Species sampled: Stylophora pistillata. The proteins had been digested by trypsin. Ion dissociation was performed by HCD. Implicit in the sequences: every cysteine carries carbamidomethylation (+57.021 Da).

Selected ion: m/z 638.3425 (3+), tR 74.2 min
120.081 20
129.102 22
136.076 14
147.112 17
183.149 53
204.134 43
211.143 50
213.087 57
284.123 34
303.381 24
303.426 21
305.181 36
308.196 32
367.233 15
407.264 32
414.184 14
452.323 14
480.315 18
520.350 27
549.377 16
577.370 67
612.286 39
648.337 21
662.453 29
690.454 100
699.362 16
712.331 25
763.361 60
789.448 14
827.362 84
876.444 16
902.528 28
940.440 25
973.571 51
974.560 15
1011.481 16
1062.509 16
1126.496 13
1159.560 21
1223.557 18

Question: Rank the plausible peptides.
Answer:
1. LPPLVGLPDALDM[Oxidation]M[Oxidation]LTGK	firm

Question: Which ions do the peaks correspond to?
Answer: 129.102 is y1-H2O+, 147.112 is y1+, 183.149 is a2+, 204.134 is y2+, 211.143 is b2+, 213.087 is int. PD, 284.123 is int. PDA, 305.181 is y3+, 308.196 is b3+, 367.233 is int. PLVG, 407.264 is int. PPLV, 414.184 is y7++, 480.315 is int. PLVGL, 520.350 is b5+, 549.377 is a6+, 577.370 is b6+, 612.286 is y11++, 648.337 is y6-CH4SO+, 662.453 is a7+, 690.454 is b7+, 712.331 is y6+, 763.361 is y7-CH4SO+, 827.362 is y7+, 876.444 is y8-CH4SO+, 902.528 is b9+, 940.440 is y8+, 973.571 is b10+, 1011.481 is y9+, 1062.509 is y10-CH4SO+, 1126.496 is y10+, 1159.560 is y11-CH4SO+, 1223.557 is y11+

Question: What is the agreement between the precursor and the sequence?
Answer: Calculation gives m/z 638.3423, hence an error of +0.4 ppm.

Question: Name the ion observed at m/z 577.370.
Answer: At m/z 577.370: b6+, corresponding to the first 6 residues (LPPLVG), charge 1+.

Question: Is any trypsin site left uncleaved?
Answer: Zero missed sites.

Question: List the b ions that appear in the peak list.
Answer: b2, b3, b5, b6, b7, b9 and b10.